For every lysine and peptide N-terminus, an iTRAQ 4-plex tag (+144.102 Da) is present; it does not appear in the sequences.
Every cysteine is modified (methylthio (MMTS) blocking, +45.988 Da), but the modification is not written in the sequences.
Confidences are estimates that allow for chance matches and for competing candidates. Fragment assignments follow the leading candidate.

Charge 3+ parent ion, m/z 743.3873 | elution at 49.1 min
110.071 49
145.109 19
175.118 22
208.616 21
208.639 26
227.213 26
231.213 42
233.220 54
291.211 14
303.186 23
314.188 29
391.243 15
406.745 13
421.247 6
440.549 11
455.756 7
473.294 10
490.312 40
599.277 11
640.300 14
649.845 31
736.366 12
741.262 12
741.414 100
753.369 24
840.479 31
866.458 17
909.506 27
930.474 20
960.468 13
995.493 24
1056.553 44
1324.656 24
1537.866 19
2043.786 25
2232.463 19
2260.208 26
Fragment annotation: 175.118 = y1 +R | 930.474 = y7 | 391.243 = b2 +FV | 490.312 = b3 +V | 314.188 = b4(2+) +H | 741.414 = b5 +N | 840.479 = b6 +V | 1056.553 = b8 +SE | 649.845 = b10(2+) +LE | 640.300 = y5-64 | 866.458 = y7-64 | 1324.656 = y11-64 | 960.468 = y16-17(2+) | 909.506 = b7-18 | 110.071 = imm H | 145.109 = tag ion
Possible sequences:
  FVVHNVSELELLMM(ox)HNR, 50%
  FVVHNVSELELLM(ox)MHNR, 50%

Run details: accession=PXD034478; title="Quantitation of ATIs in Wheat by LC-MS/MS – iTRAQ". Organisms in this study: Triticum aestivum and Triticum turgidum subsp. durum. Sample details: material: wholemeal flour (grain); extract: total extractable protein (50% 1-propanol, Tris-HCl, DTT), tryptic peptides; itraq mix: control cultivar (114, 116) and ATI-silenced line (115, 117). Digestion: trypsin. The instrument was Q Exactive HF.